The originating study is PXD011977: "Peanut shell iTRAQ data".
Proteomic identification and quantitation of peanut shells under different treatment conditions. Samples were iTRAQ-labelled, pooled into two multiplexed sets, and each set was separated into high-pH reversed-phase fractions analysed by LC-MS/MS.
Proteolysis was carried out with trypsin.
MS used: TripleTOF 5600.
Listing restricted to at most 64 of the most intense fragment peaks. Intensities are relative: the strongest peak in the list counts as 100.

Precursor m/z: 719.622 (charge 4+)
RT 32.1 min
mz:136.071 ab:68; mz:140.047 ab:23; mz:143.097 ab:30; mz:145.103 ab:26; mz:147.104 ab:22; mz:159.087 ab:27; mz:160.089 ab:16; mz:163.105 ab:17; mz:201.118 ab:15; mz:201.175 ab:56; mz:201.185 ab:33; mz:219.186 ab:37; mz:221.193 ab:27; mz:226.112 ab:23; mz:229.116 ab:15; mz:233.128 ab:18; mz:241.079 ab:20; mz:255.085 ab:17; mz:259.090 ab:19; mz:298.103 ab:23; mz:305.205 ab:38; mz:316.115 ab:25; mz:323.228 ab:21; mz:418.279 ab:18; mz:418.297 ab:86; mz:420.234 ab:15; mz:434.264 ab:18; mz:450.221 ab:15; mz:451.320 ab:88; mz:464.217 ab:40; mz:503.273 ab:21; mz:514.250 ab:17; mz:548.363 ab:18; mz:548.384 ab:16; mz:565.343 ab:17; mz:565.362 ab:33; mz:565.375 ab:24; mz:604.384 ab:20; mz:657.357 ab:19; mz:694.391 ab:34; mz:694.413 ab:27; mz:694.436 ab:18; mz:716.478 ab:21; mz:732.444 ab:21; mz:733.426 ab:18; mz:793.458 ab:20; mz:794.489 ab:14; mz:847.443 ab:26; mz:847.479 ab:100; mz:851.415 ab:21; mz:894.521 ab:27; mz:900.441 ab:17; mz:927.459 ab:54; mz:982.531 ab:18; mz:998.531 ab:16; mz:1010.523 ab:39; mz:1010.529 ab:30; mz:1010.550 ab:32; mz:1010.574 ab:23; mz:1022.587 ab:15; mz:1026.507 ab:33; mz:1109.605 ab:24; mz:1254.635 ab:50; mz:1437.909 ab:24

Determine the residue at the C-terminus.
The residue is lysine (K).

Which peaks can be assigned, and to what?
451.320 → y1 +K[iTRAQ8plex]
565.362 → y2 +N
694.413 → y3 +E
793.458 → y4 +V
894.521 → y5 +T
1022.587 → y7 +GA
418.297 → b1 +[iTRAQ8plex]-I
604.384 → b2 +W
733.426 → b3 +E
1010.523 → b5 +NY
1109.605 → b6 +V
503.273 → y7-NH3²⁺
982.531 → a5
298.103 → int EGE-H2O
316.115 → int EGE

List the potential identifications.
1. [iTRAQ8plex]-IWENYVEGEEVSNGATVENK[iTRAQ8plex] (high)

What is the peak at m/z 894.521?
The signal at m/z 894.521 is annotated y5: the last 5 residues (TVENK), charge 1+.

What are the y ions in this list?
y1, y2, y3, y4, y5 and y7.

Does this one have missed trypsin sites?
Count: 0.

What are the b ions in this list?
b1, b2, b3, b5 and b6.